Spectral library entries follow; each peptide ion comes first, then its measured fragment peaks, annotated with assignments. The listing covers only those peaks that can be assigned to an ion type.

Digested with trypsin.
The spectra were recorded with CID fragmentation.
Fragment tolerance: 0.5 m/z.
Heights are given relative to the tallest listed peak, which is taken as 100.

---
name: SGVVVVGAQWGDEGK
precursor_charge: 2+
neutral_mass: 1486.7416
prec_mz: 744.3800
masses: [947.50, 1046.55, 948.50, 442.36, 1047.58, 890.46, 541.33, 669.37, 1145.61, 819.44, 343.30, 505.31, 1146.60, 891.48, 797.56, 523.51, 983.63, 414.39, 542.35, 424.36, 580.39, 513.36, 820.47, 651.48, 1040.52, 244.20, 443.36, 448.26, 984.56, 1244.78, 798.56, 1284.70, 802.48, 325.33, 524.33, 929.54, 333.35, 1041.58, 506.28, 1155.68, 779.48, 801.48, 803.66, 581.40]
heights: [100, 48, 40, 31, 27, 24, 21, 21, 20, 17, 13, 13, 11, 10, 9, 9, 8, 7, 6, 6, 6, 6, 6, 5, 5, 5, 5, 5, 5, 5, 5, 4, 4, 4, 3, 3, 3, 3, 3, 3, 3, 3, 3, 2]
annotation: ["y9", "y10", "y9 isotope", "b5", "y10 isotope", "y8", "b6", "b8", "y11", "y7", "b4", "y5", "y11 isotope", "y8 isotope", "b9", "b6-H2O", "b10", "a5", "b6 isotope", "b5-H2O", "b7-H2O", "a6", "y7 isotope", "b8-H2O", "b11", "b3", "b5 isotope", "y4", "b10 isotope", "y12", "b9 isotope", "b13", "y7-NH3", "b4-H2O", "b6-H2O isotope", "y9-H2O", "y3", "b11 isotope", "y5 isotope", "b12", "b9-H2O", "y7-H2O", "y7-NH3 isotope", "b7-H2O isotope"]
Reliability: 99%

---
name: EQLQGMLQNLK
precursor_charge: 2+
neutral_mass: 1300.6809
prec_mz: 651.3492
masses: [803.47, 502.25, 804.54, 931.55, 353.21, 1044.61, 746.44, 522.70, 374.31, 669.24, 782.32, 258.15, 242.17, 240.14, 481.27, 1137.54, 914.53, 485.28, 932.53, 466.37, 1045.58, 230.19, 786.45, 747.42, 800.47, 356.28, 915.52, 503.35, 1155.59, 260.26]
heights: [100, 30, 26, 23, 20, 20, 16, 16, 15, 15, 12, 10, 9, 9, 9, 8, 8, 7, 7, 7, 7, 6, 6, 5, 5, 4, 4, 4, 4, 3]
annotation: ["y7", "y4", "y7 isotope", "y8", "b3-H2O", "y9", "y6", "y9++", "y3", "b6-H2O", "b7-H2O", "b2", "y2-H2O", "b2-H2O", "b4-H2O", "b10-H2O", "y8-NH3", "y4-NH3", "y8 isotope", "y8++", "y9 isotope", "a2", "y7-NH3", "y6 isotope", "b7", "y3-H2O", "y8-NH3 isotope", "y4 isotope", "b10", "y2"]
Reliability: 99%

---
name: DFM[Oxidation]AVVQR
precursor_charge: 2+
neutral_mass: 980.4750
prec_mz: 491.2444
masses: [572.41, 402.36, 719.47, 580.28, 501.39, 360.35, 410.28, 303.31, 235.17, 573.41, 807.44, 175.11, 562.33, 552.31, 263.19, 403.27]
heights: [100, 89, 48, 44, 42, 34, 33, 17, 16, 8, 8, 8, 8, 7, 6, 5]
annotation: ["y5", "y3", "y6", "b5", "y4", "y6++", "b3", "y2", "a2", "y5 isotope", "b7", "y1", "b5-H2O", "a5", "b2", "y3 isotope"]
Reliability: 99%

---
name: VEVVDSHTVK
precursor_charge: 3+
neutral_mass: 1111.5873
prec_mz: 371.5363
masses: [442.93, 498.44, 507.40, 229.15, 286.32, 393.41, 201.10, 686.37, 433.94, 687.35, 542.31, 785.45, 147.09]
heights: [100, 22, 20, 17, 16, 13, 12, 11, 5, 4, 3, 2, 1]
annotation: ["y8++", "y9-H2O++", "y9++", "b2", "y5++", "y7++", "a2", "y6", "y8-H2O++", "y6 isotope", "b5", "y7", "y1"]
Reliability: 99%